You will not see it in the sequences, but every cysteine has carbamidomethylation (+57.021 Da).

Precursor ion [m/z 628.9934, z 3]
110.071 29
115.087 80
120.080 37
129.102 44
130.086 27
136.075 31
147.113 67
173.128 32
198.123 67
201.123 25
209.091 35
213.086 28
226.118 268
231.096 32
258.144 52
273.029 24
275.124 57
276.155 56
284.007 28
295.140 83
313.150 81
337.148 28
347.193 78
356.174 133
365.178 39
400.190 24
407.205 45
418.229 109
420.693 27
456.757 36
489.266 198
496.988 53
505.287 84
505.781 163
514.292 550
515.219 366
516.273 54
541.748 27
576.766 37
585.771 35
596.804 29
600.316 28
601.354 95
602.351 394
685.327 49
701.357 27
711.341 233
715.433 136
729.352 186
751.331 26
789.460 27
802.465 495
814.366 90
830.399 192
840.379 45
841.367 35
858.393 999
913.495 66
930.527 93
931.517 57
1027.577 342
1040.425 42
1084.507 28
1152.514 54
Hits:
1) RNEDITEPQSILAAAEK [99%]
Modifications: none
Chemical formula: C79H133N23O30
From protein: Glutathione S-transferase kappa 1 (GSTK1, Q9Y2Q3)
Position in protein: 128-144
Taxon: Homo sapiens
Order taken from the database: R1-E3, I5-T6
Labelled peaks:
110.071 29 ?
115.087 80 ?
120.080 37 ?
129.102 44 y1-H2O
130.086 27 y1-NH3
136.075 31 ?
147.113 67 y1
173.128 32 internal SI-CO
198.123 67 internal PQ-CO
201.123 25 internal SI
209.091 35 ?
213.086 28 internal TE-H2O
226.118 268 internal PQ
231.096 32 internal TE
258.144 52 y2-H2O
273.029 24 ?
275.124 57 ?
276.155 56 y2
284.007 28 ?
295.140 83 internal PQS-H2O
313.150 81 internal PQS
337.148 28 ?
347.193 78 y3
356.174 133 b6-H2O^2+
365.178 39 b6^2+
400.190 24 b3
407.205 45 ?
418.229 109 y4
420.693 27 b7-H2O^2+
456.757 36 y9-H2O^2+
489.266 198 y5
496.988 53 ?
505.287 84 y10-H2O^2+
505.781 163 y10-NH3^2+
514.292 550 y10^2+
515.219 366 b4
516.273 54 ?
541.748 27 ?
576.766 37 b10-H2O^2+
585.771 35 b10^2+
596.804 29 ?
600.316 28 ?
601.354 95 ?
602.351 394 y6
685.327 49 ?
701.357 27 a6
711.341 233 b6-H2O
715.433 136 y7
729.352 186 b6
751.331 26 ?
789.460 27 ?
802.465 495 y8
814.366 90 ?
830.399 192 a7
840.379 45 b7-H2O
841.367 35 b7-NH3
858.393 999 b7
913.495 66 y9-NH3
930.527 93 y9
931.517 57 ?
1027.577 342 y10
1040.425 42 ?
1084.507 28 ?
1152.514 54 ?

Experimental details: This sample is of Homo sapiens origin. Precursors were fragmented using HCD.